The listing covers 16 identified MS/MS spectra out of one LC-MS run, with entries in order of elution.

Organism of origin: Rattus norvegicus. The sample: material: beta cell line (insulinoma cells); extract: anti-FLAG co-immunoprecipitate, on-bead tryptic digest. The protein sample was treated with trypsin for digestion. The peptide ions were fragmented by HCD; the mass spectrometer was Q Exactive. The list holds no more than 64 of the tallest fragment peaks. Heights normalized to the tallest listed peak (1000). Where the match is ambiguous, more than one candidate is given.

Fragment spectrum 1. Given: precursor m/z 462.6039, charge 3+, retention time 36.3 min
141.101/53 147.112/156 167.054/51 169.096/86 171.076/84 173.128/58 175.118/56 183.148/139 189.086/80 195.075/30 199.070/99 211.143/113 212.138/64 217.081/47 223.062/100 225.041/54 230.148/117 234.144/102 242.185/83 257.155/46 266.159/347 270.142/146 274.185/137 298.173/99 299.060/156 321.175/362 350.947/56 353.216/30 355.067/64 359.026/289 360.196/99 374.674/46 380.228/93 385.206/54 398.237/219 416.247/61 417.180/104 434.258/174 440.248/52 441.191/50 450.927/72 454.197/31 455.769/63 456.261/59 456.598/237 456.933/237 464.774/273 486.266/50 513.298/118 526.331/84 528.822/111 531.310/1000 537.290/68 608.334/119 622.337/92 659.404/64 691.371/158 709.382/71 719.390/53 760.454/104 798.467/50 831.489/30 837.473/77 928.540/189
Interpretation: ESLKPATKPLSSK
ID confidence: 99%
Annotated peaks: y1 147.11 | y2 234.14 | y3 321.18 | y4 434.26 | y5 531.31 | y5++ 266.16 | y6 659.40 | y7 760.45 | y8 831.49 | y8++ 416.25 | y9 928.54 | y9++ 464.77 | y10++ 528.82 | b2 217.08 | y5-H2O 513.30 | y5-H2O++ 257.16 | y9-H2O++ 455.77 | y9-NH3++ 456.26 | b2-H2O 199.07 | b4-H2O 440.25 | b6-H2O 608.33 | b7-H2O 709.38 | b8-H2O 837.47 | a2 189.09 | precursor-H2O+++ 456.60 | int(PA-CO) 141.10 | int(PA) 169.10 | int(PL-CO) 183.15 | int(PL) 211.14 | int(TK-H2O) 212.14 | int(TK) 230.15 | int(LK) 242.19 | int(PAT) 270.14 | int(PLS) 298.17 | int(PLSS) 385.21 | int(KPAT) 398.24 | precursor-H2O+++ M+1 456.93

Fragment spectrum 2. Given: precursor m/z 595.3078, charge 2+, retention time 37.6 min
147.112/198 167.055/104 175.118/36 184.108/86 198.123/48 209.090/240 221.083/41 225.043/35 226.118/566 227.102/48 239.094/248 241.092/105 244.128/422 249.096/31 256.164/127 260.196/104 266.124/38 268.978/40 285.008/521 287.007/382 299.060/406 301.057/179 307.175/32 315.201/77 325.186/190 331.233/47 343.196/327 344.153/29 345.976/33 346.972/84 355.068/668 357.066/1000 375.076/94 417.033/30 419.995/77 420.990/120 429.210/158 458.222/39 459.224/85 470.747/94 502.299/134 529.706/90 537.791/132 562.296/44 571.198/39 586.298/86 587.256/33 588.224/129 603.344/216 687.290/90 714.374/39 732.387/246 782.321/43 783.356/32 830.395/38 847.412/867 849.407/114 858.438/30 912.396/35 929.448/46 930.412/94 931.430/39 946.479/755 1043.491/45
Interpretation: DKVDETGNALK
ID confidence: 99%
Annotated peaks: y1 147.11 | y2 260.20 | y3 331.23 | y5 502.30 | y6 603.34 | y7 732.39 | y8 847.41 | y9 946.48 | y10++ 537.79 | b2 244.13 | b3 343.20 | b4 458.22 | b9 930.41 | b10 1043.49 | y7-H2O 714.37 | y8-NH3 830.40 | y9-NH3 929.45 | b2-H2O 226.12 | b2-NH3 227.10 | b3-H2O 325.19 | b9-H2O 912.40 | a3 315.20 | precursor-H2O++ 586.30 | int(TGNA) 344.15

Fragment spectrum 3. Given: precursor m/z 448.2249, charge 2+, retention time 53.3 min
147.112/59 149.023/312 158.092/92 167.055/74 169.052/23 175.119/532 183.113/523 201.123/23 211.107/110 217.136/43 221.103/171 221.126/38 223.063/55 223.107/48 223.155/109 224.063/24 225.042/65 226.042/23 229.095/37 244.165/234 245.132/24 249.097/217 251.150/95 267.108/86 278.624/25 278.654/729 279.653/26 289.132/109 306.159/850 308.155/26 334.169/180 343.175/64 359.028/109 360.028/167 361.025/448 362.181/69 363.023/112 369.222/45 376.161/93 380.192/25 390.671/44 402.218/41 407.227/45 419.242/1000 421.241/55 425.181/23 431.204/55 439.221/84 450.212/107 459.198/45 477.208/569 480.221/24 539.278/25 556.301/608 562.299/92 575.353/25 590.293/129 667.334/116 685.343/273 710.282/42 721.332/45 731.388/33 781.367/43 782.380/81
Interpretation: [Gln->pyro-Glu]-QVEHIMR
ID confidence: 99%
Annotated peaks: y1 175.12 | y2 306.16 | y3 419.24 | y4 556.30 | y4++ 278.65 | y5 685.34 | y5++ 343.18 | b2 211.11 | b4 477.21 | b5 590.29 | b6 721.33 | y1-NH3 158.09 | y2-NH3 289.13 | y3-NH3 402.22 | y4-NH3 539.28 | y5-H2O 667.33 | y5-H2O++ 334.17 | b4-H2O 459.20 | a2 183.11 | a5 562.30 | precursor-H2O++ 439.22 | int(IM-CO) 217.14 | int(HI-CO) 223.16 | int(IM) 245.13 | int(EH-H2O) 249.10 | int(HI) 251.15 | int(EH) 267.11 | int(EHI-H2O) 362.18 | int(EHI) 380.19

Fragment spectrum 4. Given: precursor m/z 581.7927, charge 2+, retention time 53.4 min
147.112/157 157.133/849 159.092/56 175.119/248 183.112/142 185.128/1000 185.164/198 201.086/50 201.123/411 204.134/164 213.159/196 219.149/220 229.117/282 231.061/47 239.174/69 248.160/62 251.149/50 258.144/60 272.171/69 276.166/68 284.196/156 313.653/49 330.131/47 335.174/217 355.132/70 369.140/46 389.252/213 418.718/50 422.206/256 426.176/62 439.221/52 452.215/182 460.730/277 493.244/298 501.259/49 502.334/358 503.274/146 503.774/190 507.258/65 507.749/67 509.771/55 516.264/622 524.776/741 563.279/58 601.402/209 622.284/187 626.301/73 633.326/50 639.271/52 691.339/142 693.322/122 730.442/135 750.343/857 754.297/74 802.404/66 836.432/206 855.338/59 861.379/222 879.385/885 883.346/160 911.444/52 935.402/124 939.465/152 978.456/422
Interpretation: ALVEGAEASMGK
ID confidence: 99%
Annotated peaks: y1 147.11 | y2 204.13 | y3 335.17 | y4 422.21 | y5 493.24 | y6 622.28 | y7 693.32 | y8 750.34 | y9 879.39 | y10 978.46 | b2 185.13 | b3 284.20 | y9-H2O 861.38 | a2 157.13 | int(LV-CO) 185.16 | int(AE) 201.09 | int(VE-CO) 201.12 | int(LV) 213.16 | int(VE) 229.12

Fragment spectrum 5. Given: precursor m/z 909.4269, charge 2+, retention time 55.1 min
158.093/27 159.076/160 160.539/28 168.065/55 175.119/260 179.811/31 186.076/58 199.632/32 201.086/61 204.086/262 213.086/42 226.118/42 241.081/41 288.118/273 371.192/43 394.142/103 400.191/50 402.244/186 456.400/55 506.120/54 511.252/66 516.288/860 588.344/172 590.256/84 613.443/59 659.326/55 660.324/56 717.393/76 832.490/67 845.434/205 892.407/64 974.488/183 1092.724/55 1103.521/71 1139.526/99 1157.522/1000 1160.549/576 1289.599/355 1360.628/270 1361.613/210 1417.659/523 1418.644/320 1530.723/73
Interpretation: SAELGAEGEEQESVVQR
ID confidence: 99%
Annotated peaks: y1 175.12 | y3 402.24 | y5 588.34 | y6 717.39 | y7 845.43 | y8 974.49 | y9 1103.52 | y10 1160.55 | y11 1289.60 | y12 1360.63 | y13 1417.66 | y14 1530.72 | b2 159.08 | b3 288.12 | y1-NH3 158.09 | b6-H2O 511.25 | int(AE) 201.09 | int(AELG) 371.19

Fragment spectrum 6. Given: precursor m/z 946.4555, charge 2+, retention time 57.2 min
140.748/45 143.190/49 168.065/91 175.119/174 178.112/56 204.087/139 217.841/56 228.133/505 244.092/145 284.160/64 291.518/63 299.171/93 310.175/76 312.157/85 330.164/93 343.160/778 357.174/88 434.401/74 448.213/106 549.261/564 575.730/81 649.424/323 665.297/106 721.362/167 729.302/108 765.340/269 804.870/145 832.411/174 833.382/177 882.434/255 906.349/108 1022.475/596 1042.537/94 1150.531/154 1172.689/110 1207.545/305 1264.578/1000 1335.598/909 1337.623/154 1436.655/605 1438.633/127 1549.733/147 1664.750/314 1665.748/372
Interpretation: VQDLTAGGQGSLTDTGSER
ID confidence: 99%
Annotated peaks: y1 175.12 | y4 448.21 | y5 549.26 | y7 765.34 | y10 1022.48 | y11 1150.53 | y12 1207.55 | y13 1264.58 | y14 1335.60 | y15 1436.66 | y16 1549.73 | y17 1664.75 | b2 228.13 | b3 343.16 | int(QD) 244.09 | int(DLT-H2O) 312.16 | int(DLT) 330.16 | int(QDL) 357.17 | y17 M+1 1665.75

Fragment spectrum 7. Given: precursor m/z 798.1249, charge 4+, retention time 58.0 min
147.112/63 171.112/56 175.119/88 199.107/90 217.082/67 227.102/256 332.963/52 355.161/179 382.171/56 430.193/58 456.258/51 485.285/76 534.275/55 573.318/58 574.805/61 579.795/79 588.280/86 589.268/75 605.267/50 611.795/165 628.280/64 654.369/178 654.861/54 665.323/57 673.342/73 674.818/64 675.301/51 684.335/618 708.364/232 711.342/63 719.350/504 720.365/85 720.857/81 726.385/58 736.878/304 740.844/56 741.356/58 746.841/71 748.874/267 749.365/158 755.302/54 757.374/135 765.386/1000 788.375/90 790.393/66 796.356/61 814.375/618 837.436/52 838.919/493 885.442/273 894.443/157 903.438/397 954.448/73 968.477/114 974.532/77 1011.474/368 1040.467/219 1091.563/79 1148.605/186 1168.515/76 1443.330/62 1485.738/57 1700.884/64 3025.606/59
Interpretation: KGWSEPEPEQSEEFGGGTVTQTESPRPSR
ID confidence: 90%
Annotated peaks: y1 175.12 | y10++ 579.80 | y13++ 708.36 | y14++ 736.88 | y15++ 765.39 | y16++ 838.92 | y17++ 903.44 | y19++ 1011.47 | b5 588.28 | b7 814.38 | b9 1040.47 | b10 1168.52 | b11++ 628.28 | y17-H2O++ 894.44 | b7-H2O 796.36 | int(EP-CO) 199.11 | int(SE) 217.08 | int(EP) 227.10 | int(PEQ) 355.16

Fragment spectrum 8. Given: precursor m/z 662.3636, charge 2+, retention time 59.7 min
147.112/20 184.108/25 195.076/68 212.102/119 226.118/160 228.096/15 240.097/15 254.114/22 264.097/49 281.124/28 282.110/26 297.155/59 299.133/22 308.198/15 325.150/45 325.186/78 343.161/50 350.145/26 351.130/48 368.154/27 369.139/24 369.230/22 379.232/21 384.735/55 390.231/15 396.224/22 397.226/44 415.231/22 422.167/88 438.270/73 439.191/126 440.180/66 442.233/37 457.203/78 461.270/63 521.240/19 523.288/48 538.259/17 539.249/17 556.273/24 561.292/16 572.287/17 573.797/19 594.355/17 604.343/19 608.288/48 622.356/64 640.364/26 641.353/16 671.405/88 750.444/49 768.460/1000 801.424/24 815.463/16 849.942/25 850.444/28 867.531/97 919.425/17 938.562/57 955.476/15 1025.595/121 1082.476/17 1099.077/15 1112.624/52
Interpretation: NPSSAVPPLAGSVK
ID confidence: 90%
Annotated peaks: y1 147.11 | y4 390.23 | y5 461.27 | y7 671.41 | y8 768.46 | y8++ 384.74 | y9 867.53 | y10 938.56 | y11 1025.60 | y12 1112.62 | b2 212.10 | b3 299.13 | b5 457.20 | b6 556.27 | y8-H2O 750.44 | b2-NH3 195.08 | b3-H2O 281.12 | b3-NH3 282.11 | b4-H2O 368.15 | b4-NH3 369.14 | b5-H2O 439.19 | b5-NH3 440.18 | b6-H2O 538.26 | b6-NH3 539.25 | a2 184.11 | int(PPL) 308.20 | int(PSSA) 343.16 | int(PPLA) 379.23 | int(PPLAGS) 523.29

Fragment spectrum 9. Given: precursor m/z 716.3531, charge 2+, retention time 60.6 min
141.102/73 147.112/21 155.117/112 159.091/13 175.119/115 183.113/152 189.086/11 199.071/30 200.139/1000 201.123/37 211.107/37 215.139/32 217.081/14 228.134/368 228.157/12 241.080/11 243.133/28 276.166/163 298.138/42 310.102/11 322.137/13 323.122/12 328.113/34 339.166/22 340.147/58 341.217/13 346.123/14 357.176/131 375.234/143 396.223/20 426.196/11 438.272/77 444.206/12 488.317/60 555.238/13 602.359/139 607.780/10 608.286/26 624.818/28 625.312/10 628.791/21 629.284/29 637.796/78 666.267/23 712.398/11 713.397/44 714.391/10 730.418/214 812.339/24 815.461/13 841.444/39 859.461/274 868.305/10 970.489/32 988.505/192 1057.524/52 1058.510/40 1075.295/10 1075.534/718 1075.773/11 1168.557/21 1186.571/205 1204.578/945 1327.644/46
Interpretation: NIESEEQNLVTR
ID confidence: 90%
Annotated peaks: y1 175.12 | y2 276.17 | y3 375.23 | y4 488.32 | y5 602.36 | y6 730.42 | y7 859.46 | y8 988.51 | y9 1075.53 | y10 1204.58 | b2 228.13 | b3 357.18 | b4 444.21 | y6-NH3 713.40 | y7-H2O 841.44 | y8-H2O 970.49 | y9-H2O 1057.52 | y9-NH3 1058.51 | y10-H2O 1186.57 | b2-NH3 211.11 | b3-H2O 339.17 | b3-NH3 340.15 | b4-H2O 426.20 | b5-H2O 555.24 | b7-H2O 812.34 | a2 200.14 | int(VT-H2O) 183.11 | int(ES-CO) 189.09 | int(ES-H2O) 199.07 | int(VT) 201.12 | int(IE-CO) 215.14 | int(ES) 217.08 | int(IE) 243.13 | int(ESE-H2O) 328.11 | int(ESE) 346.12

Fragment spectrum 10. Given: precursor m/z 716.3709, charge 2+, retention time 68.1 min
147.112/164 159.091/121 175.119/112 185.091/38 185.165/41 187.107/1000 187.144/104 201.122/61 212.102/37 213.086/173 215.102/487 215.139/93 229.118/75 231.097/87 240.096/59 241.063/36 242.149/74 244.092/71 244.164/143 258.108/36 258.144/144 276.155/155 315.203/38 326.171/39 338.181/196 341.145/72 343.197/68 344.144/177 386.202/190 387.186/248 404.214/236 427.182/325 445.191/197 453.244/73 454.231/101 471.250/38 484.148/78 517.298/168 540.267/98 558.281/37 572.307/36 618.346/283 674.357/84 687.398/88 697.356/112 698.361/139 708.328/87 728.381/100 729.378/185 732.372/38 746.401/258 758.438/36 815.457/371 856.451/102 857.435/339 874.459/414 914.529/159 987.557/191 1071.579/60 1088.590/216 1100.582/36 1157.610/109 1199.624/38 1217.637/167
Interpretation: DVETLQQTIQEK
ID confidence: 99%
Annotated peaks: y1 147.11 | y2 276.16 | y3 404.21 | y4 517.30 | y5 618.35 | y6 746.40 | y7 874.46 | y8 987.56 | y9 1088.59 | y10 1217.64 | b2 215.10 | b3 344.14 | b4 445.19 | b5 558.28 | y2-H2O 258.14 | y3-H2O 386.20 | y3-NH3 387.19 | y6-NH3 729.38 | y7-H2O 856.45 | y7-NH3 857.44 | y9-NH3 1071.58 | y10-H2O 1199.62 | b4-H2O 427.18 | b5-H2O 540.27 | a2 187.11 | int(TL-CO) 187.14 | int(VE-CO) 201.12 | int(ET-H2O) 213.09 | int(TL) 215.14 | int(VE) 229.12 | int(ET) 231.10 | int(QE-H2O) 240.10 | int(LQ) 242.15 | int(QE) 258.11 | int(TLQ) 343.20

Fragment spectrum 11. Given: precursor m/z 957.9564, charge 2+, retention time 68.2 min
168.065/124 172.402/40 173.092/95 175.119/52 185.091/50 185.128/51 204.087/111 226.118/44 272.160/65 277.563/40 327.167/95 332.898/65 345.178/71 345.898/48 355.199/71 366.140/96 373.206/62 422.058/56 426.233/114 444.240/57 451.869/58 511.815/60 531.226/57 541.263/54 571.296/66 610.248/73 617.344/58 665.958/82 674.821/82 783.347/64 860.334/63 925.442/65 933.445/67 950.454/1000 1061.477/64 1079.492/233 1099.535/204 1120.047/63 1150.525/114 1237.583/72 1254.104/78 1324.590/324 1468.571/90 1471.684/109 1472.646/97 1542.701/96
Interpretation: TAVTAFSSAEPGTSEQGFK
ID confidence: 99%
Annotated peaks: y9 950.45 | y10 1079.49 | y11 1150.53 | y12 1237.58 | y13 1324.59 | y14 1471.68 | y15 1542.70 | b2 173.09 | b3 272.16 | b4 373.21 | b5 444.24 | y9-NH3 933.45 | y10-H2O 1061.48 | b4-H2O 355.20 | b5-H2O 426.23

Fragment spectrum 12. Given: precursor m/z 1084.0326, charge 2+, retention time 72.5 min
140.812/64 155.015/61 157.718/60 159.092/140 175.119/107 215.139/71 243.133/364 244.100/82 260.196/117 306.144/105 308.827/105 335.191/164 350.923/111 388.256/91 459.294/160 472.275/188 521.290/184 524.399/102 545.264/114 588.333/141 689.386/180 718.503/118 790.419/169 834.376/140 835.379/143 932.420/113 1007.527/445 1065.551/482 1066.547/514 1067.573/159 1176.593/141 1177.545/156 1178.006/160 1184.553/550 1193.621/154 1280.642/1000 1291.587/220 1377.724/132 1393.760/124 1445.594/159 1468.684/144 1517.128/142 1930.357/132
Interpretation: LEESSNNLSQFQTTEAQLK
ID confidence: 99%
Annotated peaks: y2 260.20 | y3 388.26 | y4 459.29 | y5 588.33 | y6 689.39 | y7 790.42 | y9 1065.55 | y10 1193.62 | y11 1280.64 | y12 1393.76 | b2 243.13 | y10-NH3 1176.59 | a2 215.14 | y9 M+1 1066.55

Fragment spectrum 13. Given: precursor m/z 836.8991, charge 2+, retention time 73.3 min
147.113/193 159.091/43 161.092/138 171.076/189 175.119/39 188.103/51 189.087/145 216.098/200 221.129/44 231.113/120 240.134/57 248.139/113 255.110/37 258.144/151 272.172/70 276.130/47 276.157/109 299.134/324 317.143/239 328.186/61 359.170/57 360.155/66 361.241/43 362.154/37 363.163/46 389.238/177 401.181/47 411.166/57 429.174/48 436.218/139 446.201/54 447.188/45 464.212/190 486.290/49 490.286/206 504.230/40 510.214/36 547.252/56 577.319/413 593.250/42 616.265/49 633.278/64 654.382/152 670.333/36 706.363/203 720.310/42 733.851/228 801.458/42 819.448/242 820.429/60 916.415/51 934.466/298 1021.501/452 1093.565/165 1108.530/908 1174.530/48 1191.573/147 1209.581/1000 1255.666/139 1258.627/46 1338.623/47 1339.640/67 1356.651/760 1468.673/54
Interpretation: TSQFTSSDLESTLEK
ID confidence: 99%
Annotated peaks: y1 147.11 | y2 276.16 | y3 389.24 | y4 490.29 | y5 577.32 | y6 706.36 | y7 819.45 | y8 934.47 | y9 1021.50 | y10 1108.53 | y11 1209.58 | y12 1356.65 | b2 189.09 | b3 317.14 | b4 464.21 | y2-H2O 258.14 | y11-H2O 1191.57 | y13-H2O++ 733.85 | b2-H2O 171.08 | b3-H2O 299.13 | b4-H2O 446.20 | b4-NH3 447.19 | b5-H2O 547.25 | a2 161.09 | a4 436.22 | int(SQ-CO) 188.10 | int(SQ) 216.10 | int(SQF) 363.16

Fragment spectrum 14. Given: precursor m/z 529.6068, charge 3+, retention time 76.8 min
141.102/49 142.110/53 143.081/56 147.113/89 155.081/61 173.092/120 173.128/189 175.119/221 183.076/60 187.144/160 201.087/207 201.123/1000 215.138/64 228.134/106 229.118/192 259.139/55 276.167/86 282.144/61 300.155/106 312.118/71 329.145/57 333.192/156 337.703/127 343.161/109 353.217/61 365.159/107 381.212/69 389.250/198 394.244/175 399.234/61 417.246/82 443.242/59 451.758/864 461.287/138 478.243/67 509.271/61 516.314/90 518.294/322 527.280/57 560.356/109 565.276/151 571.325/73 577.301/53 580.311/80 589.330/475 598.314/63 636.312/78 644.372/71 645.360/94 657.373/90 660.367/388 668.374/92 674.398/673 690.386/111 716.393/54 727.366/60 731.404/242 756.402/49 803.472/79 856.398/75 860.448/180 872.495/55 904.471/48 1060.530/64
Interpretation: EAVVQAEEAAAEITR
ID confidence: 99%
Annotated peaks: y1 175.12 | y2 276.17 | y3 389.25 | y4 518.29 | y5 589.33 | y6 660.37 | y7 731.40 | y8 860.45 | y10 1060.53 | b2 201.09 | b3 300.16 | b5 527.28 | b6 598.31 | b7 727.37 | b8 856.40 | y2-NH3 259.14 | y5-H2O 571.33 | b2-H2O 183.08 | b3-H2O 282.14 | b4-H2O 381.21 | b5-H2O 509.27 | b6-H2O 580.31 | a2 173.09 | int(QAE) 329.15 | int(EAAA) 343.16

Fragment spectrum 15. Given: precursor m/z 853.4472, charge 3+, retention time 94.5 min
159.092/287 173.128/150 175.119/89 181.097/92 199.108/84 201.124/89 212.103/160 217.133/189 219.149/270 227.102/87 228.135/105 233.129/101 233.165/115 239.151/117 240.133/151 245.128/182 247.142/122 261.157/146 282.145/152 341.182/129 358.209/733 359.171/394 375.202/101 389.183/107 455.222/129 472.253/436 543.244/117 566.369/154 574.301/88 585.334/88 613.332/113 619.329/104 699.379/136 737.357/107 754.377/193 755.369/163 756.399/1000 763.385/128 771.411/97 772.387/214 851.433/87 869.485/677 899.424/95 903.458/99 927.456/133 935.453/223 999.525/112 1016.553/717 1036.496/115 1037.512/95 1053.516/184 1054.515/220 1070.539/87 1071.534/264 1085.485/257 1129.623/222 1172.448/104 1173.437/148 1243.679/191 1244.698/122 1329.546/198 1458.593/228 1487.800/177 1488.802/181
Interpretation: QKIEGSEPTTPFNLFIGNLNPNK
ID confidence: 99%
Annotated peaks: y2 261.16 | y3 358.21 | y4 472.25 | y5 585.33 | y6 699.38 | y7 756.40 | y8 869.49 | y9 1016.55 | y11 1243.68 | y13 1487.80 | b7 772.39 | b10 1071.53 | y3-NH3 341.18 | y4-NH3 455.22 | y9-NH3 999.53 | b2-H2O 239.15 | b2-NH3 240.13 | b7-H2O 754.38 | b8-H2O 851.43 | b10-H2O 1053.52 | b10-NH3 1054.52 | b14-NH3++ 763.39 | int(PT-H2O) 181.10 | int(PT) 199.11 | int(NP) 212.10 | int(PF-CO) 217.13 | int(EP) 227.10 | int(NL) 228.14 | int(PF) 245.13 | int(PFN) 359.17 | int(FNL) 375.20 | y13 M+1 1488.80

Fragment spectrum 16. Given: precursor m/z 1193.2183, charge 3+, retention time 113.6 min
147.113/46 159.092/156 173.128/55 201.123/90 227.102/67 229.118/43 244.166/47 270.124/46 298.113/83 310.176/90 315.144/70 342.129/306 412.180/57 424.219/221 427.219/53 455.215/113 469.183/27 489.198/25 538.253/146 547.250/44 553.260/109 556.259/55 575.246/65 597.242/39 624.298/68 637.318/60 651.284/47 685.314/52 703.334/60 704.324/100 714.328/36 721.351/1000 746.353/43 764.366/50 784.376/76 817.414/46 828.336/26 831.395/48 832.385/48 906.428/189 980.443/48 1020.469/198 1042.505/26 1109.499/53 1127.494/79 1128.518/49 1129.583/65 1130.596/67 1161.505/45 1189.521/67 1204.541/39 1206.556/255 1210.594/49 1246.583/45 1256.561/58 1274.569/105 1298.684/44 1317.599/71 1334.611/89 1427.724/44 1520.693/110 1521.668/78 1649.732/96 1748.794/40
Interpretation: VSLTCM[Oxidation]ITDFFPEDITVEWQWNGQPAENYK
ID confidence: 99%
Annotated peaks: y1 147.11 | y2 310.18 | y3 424.22 | y4 553.26 | y5 624.30 | y6 721.35 | y8 906.43 | y9 1020.47 | y10 1206.56 | y11 1334.61 | y12 1520.69 | y13 1649.73 | y14 1748.79 | b6 651.28 | b7 764.37 | b9 980.44 | b11 1274.57 | y6-H2O 703.33 | y6-NH3 704.32 | y7-H2O 831.40 | y7-NH3 832.39 | y10-NH3 1189.52 | b7-H2O 746.35 | b10-H2O 1109.50 | b11-H2O 1256.56 | a11 1246.58 | int(SL-CO) 173.13 | int(SL) 201.12 | int(PE) 227.10 | int(DI) 229.12 | int(WQ) 315.14 | int(PED) 342.13 | int(PAEN) 412.18 | int(PEDI) 455.22 | int(FPED) 489.20 | int(PEDIT) 556.26 | int(PAENY) 575.25 | imm(W) 159.09